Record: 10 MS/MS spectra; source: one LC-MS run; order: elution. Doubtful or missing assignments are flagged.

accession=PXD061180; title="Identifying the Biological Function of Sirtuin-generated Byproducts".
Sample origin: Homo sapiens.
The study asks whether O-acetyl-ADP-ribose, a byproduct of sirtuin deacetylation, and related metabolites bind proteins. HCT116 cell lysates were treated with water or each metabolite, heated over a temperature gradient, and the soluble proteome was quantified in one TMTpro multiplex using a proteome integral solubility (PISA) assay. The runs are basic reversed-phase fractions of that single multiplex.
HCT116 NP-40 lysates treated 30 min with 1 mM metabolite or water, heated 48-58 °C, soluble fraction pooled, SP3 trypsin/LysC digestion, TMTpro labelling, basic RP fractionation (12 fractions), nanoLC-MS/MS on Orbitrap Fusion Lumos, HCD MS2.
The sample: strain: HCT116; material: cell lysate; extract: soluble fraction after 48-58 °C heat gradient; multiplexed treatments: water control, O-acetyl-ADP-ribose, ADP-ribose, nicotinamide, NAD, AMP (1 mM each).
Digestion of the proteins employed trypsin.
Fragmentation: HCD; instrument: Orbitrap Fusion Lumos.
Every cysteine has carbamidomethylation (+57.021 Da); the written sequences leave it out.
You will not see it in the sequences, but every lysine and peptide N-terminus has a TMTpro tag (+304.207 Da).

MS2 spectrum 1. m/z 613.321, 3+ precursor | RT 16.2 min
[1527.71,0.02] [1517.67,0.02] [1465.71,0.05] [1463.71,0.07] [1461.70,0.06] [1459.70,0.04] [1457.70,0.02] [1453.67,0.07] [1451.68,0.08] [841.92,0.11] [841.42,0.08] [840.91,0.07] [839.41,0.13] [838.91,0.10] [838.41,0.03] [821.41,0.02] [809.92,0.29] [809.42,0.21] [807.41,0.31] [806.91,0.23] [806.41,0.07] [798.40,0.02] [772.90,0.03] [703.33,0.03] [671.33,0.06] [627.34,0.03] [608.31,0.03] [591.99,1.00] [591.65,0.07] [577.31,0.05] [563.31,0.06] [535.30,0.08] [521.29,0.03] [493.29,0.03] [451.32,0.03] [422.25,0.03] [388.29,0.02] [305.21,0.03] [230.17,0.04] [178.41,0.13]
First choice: unknown

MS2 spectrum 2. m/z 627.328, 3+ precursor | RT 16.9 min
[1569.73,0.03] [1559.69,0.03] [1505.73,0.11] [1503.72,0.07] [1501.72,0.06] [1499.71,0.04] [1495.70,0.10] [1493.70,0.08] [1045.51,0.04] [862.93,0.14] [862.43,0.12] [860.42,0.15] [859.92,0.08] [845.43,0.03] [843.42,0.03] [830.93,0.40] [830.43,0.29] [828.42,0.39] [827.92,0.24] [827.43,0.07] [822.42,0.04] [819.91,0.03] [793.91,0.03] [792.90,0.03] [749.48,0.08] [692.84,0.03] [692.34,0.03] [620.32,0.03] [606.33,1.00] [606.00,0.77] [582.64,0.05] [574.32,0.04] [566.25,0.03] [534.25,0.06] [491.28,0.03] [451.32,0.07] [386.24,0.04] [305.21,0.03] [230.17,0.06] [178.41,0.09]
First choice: GEENLM[Oxidation]DAQVK and a sodium ion in place of a proton (+21.982 Da), position not fixed by the fragments 35%; none of these 65%
Marked peaks:
| m/z | ion |
|---|---|
| 451.32 | y1 |
| 749.48 | y4 |
| 491.28 | b2 |
| 620.32 | b3 |
| 1501.72 | y10-NH3 |
| 830.43 | b5-NH3 |
| 606.00 | precursor-CH4SO+++ |
| 305.21 | whole tag |
| 606.33 | precursor-CH4SO+++ isotope |

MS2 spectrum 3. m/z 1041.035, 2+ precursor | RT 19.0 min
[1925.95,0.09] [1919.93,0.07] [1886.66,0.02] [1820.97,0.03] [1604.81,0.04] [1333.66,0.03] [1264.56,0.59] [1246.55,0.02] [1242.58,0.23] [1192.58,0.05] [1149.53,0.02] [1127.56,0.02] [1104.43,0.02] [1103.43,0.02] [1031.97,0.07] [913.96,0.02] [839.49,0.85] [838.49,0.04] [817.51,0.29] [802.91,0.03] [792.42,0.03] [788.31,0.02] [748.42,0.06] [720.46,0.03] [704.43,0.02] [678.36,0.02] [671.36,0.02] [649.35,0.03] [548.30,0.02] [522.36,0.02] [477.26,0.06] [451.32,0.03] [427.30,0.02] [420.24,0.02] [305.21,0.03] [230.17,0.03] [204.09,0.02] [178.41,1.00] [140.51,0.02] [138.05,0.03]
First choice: GDATVSYEDPPTAK plus a sodium ion in place of a proton (+21.982 Da), site not determined 90%
Protein: RNA-binding protein EWS (EWSR1, Q01844) | Protein positions: 411-424
Marked peaks:
| m/z | ion |
|---|---|
| 451.32 | y1 |
| 522.36 | y2 |
| 720.46 | y4 |
| 817.51 | y5 |
| 1333.66 | y9 |
| 1604.81 | y12 |
| 802.91 | y12++ |
| 477.26 | b2 |
| 548.30 | b3 |
| 649.35 | b4 |
| 748.42 | b5 |
| 1149.53 | b8 |
| 1264.56 | b9 |
| 1246.55 | b9-H2O |
| 305.21 | whole tag |

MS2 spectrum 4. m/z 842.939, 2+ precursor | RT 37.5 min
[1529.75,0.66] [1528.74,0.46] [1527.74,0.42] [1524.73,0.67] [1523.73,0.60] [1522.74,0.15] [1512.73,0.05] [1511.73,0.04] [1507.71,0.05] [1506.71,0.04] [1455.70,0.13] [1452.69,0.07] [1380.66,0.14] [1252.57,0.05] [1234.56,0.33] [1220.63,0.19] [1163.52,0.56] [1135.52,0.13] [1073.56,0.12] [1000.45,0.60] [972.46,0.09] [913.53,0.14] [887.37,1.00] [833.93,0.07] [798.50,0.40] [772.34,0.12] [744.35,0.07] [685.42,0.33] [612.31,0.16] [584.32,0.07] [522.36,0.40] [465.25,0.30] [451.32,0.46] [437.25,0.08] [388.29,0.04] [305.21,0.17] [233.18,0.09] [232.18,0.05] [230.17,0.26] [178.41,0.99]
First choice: CFCDLYAK 99%
Share of listed intensity explained: 54% | Protein: Four and a half LIM domains protein 2 (FHL2, Q14192) | Protein positions: 212-219
Marked peaks:
| m/z | ion |
|---|---|
| 451.32 | y1 |
| 522.36 | y2 |
| 685.42 | y3 |
| 798.50 | y4 |
| 913.53 | y5 |
| 1073.56 | y6 |
| 1220.63 | y7 |
| 465.25 | b1 |
| 612.31 | b2 |
| 772.34 | b3 |
| 887.37 | b4 |
| 1000.45 | b5 |
| 1163.52 | b6 |
| 1234.56 | b7 |
| 437.25 | a1 |
| 584.32 | a2 |
| 744.35 | a3 |
| 972.46 | a5 |
| 1135.52 | a6 |
| 833.93 | precursor-H2O++ |
| 305.21 | whole tag |

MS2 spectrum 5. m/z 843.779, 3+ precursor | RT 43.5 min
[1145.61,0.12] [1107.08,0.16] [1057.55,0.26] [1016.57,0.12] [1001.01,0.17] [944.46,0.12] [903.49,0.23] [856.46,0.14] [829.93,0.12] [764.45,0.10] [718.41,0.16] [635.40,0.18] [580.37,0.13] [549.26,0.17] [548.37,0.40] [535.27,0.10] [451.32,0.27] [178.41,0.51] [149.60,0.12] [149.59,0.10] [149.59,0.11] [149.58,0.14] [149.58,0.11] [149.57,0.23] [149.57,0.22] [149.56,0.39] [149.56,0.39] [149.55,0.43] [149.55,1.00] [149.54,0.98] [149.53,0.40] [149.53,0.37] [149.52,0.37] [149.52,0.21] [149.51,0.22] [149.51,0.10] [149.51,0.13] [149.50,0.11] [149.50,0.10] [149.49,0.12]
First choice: DGLQGQLEEM[Oxidation]TELESPK picked at isotope +1 99%
Share of listed intensity explained: 16% | Protein: Keratinocyte-associated protein 3 (KRTCAP3, Q53RY4) | Protein positions: 200-216
Marked peaks:
| m/z | ion |
|---|---|
| 451.32 | y1 |
| 548.37 | y2 |
| 635.40 | y3 |
| 764.45 | y4 |
| 718.41 | b4 |
| 903.49 | b6 |
| 1016.57 | b7 |
| 1145.61 | b8 |

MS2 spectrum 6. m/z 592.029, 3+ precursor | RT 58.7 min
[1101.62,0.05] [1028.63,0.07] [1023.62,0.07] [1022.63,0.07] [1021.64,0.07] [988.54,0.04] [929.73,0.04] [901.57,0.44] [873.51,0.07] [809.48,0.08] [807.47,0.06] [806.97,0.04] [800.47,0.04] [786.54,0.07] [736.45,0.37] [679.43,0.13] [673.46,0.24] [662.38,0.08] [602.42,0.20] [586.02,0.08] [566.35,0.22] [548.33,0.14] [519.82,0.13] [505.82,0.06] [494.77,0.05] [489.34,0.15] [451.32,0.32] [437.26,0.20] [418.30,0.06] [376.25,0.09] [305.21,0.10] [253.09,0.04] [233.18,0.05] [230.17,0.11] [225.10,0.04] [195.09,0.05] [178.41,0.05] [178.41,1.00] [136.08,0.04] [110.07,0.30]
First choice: ALLALN[Deamidated]HGLDK 99%
Share of listed intensity explained: 65% | Protein: Stromal interaction molecule 1 (STIM1, Q13586) | Protein positions: 582-592
Marked peaks:
| m/z | ion |
|---|---|
| 451.32 | y1 |
| 566.35 | y2 |
| 679.43 | y3 |
| 736.45 | y4 |
| 873.51 | y5 |
| 437.26 | y5++ |
| 988.54 | y6 |
| 494.77 | y6++ |
| 1101.62 | y7 |
| 376.25 | b1 |
| 489.34 | b2 |
| 602.42 | b3 |
| 673.46 | b4 |
| 786.54 | b5 |
| 901.57 | b6 |
| 519.82 | b7++ |
| 548.33 | b8++ |
| 662.38 | b10++ |
| 586.02 | precursor-H2O+++ |
| 195.09 | int. HG |
| 225.10 | int. N[Deamidated]H-CO |
| 253.09 | int. N[Deamidated]H |
| 110.07 | imm(H) |
| 305.21 | whole tag |

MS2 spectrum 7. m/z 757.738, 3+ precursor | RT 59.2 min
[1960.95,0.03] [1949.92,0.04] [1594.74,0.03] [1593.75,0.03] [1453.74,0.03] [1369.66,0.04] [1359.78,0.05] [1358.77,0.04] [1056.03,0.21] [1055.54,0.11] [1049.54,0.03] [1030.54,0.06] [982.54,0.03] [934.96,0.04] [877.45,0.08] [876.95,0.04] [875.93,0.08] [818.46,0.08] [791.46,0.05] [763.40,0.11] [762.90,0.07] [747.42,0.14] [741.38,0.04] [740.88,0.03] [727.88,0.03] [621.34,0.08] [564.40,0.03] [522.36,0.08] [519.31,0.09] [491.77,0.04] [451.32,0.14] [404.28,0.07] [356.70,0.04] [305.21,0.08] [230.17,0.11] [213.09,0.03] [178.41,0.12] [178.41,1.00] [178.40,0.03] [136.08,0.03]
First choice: VDIDAPDVSIEGPDAK and a sodium ion in place of a proton (+21.982 Da), position not fixed by the fragments 90%
Protein: Neuroblast differentiation-associated protein AHNAK (AHNAK, Q09666) | Protein positions: 4352-4367
Marked peaks:
| m/z | ion |
|---|---|
| 451.32 | y1 |
| 522.36 | y2 |
| 791.46 | y5 |
| 621.34 | y9++ |
| 1453.74 | y11 |
| 762.90 | y12++ |
| 876.95 | y14++ |
| 404.28 | b1 |
| 519.31 | b2 |
| 747.42 | b4 |
| 818.46 | b5 |
| 1030.54 | b7 |
| 305.21 | whole tag |
| 763.40 | y12++ isotope |

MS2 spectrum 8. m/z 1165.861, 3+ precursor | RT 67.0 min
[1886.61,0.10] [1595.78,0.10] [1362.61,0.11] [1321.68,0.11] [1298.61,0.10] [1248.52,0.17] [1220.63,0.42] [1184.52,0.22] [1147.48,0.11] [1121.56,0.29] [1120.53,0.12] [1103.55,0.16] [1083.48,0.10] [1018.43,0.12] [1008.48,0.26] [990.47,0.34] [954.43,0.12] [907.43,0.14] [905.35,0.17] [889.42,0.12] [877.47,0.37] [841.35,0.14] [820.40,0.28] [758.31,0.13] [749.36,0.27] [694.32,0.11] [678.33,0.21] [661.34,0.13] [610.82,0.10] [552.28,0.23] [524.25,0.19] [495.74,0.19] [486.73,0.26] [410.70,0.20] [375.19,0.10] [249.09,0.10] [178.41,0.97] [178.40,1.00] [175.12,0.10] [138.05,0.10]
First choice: EEDAASTLVTGSEYETM[Oxidation]LTEIMSM[Dioxidation]GYER 50%; EEDAASTLVTGSEYETM[Oxidation]LTEIM[Dioxidation]SMGYER 40%
These differ only in where the modification sits.
Protein: UV excision repair protein RAD23 homolog A (RAD23A, P54725) | Protein positions: 150-177
Marked peaks, taking the likeliest candidate:
| m/z | ion |
|---|---|
| 175.12 | y1 |
| 524.25 | y4 |
| 905.35 | y7 |
| 1018.43 | y8 |
| 1147.48 | y9 |
| 1248.52 | y10 |
| 678.33 | b3 |
| 749.36 | b4 |
| 820.40 | b5 |
| 907.43 | b6 |
| 1008.48 | b7 |
| 1121.56 | b8 |
| 1220.63 | b9 |
| 1321.68 | b10 |
| 889.42 | b6-H2O |
| 990.47 | b7-H2O |
| 1103.55 | b8-H2O |
| 249.09 | int. TM[Oxidation] |

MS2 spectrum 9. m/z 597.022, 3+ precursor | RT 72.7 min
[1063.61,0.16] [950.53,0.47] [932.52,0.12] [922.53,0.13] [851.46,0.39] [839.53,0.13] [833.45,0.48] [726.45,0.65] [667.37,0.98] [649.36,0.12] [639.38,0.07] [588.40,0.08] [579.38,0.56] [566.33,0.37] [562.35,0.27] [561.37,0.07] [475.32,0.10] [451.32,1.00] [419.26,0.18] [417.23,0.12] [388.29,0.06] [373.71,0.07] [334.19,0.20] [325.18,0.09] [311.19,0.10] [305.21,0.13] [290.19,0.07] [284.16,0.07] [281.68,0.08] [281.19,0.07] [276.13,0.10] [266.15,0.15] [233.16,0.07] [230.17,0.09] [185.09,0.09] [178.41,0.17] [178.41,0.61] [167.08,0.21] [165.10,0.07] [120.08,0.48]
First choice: NFTPSVIFQK 99%
Share of listed intensity explained: 80% | Protein: AP-3 complex subunit beta-1 (AP3B1, O00203) | Protein positions: 1016-1025
Marked peaks:
| m/z | ion |
|---|---|
| 451.32 | y1 |
| 579.38 | y2 |
| 290.19 | y2++ |
| 726.45 | y3 |
| 839.53 | y4 |
| 419.26 | b1 |
| 566.33 | b2 |
| 667.37 | b3 |
| 851.46 | b5 |
| 950.53 | b6 |
| 1063.61 | b7 |
| 561.37 | y2-H2O |
| 562.35 | y2-NH3 |
| 281.68 | y2-NH3++ |
| 649.36 | b3-H2O |
| 833.45 | b5-H2O |
| 932.52 | b6-H2O |
| 639.38 | a3 |
| 922.53 | a6 |
| 167.08 | int. PS-H2O |
| 185.09 | int. PS |
| 266.15 | int. PSV-H2O |
| 276.13 | int. FQ |
| 284.16 | int. PSV |
| 120.08 | imm(F) |
| 305.21 | whole tag |

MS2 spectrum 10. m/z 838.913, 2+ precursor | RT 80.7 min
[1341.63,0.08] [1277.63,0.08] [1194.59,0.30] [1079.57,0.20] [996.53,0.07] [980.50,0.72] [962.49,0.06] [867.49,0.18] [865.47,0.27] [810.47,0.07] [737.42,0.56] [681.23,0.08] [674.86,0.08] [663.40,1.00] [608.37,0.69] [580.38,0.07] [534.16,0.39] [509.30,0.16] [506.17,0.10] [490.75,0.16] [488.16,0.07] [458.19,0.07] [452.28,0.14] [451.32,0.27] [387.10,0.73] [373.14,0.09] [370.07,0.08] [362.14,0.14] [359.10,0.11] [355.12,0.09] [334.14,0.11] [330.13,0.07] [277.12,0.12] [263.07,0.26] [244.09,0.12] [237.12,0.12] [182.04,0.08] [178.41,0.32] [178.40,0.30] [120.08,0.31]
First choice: FGVEQDVDM[Oxidation]VFA 99%
Share of listed intensity explained: 52% | Protein: Pyruvate kinase PKM (PKM, P14618) | Protein positions: 231-242
Marked peaks:
| m/z | ion |
|---|---|
| 237.12 | y2 |
| 452.28 | b1 |
| 509.30 | b2 |
| 608.37 | b3 |
| 737.42 | b4 |
| 865.47 | b5 |
| 980.50 | b6 |
| 1079.57 | b7 |
| 1194.59 | b8 |
| 1341.63 | b9 |
| 962.49 | b6-H2O |
| 1277.63 | b9-CH4SO |
| 580.38 | a3 |
| 244.09 | int. QD |
| 263.07 | int. DM[Oxidation] |
| 330.13 | int. DVD |
| 355.12 | int. EQD-H2O |
| 362.14 | int. VDM[Oxidation] |
| 373.14 | int. EQD |
| 458.19 | int. QDVD |
| 120.08 | imm(F) |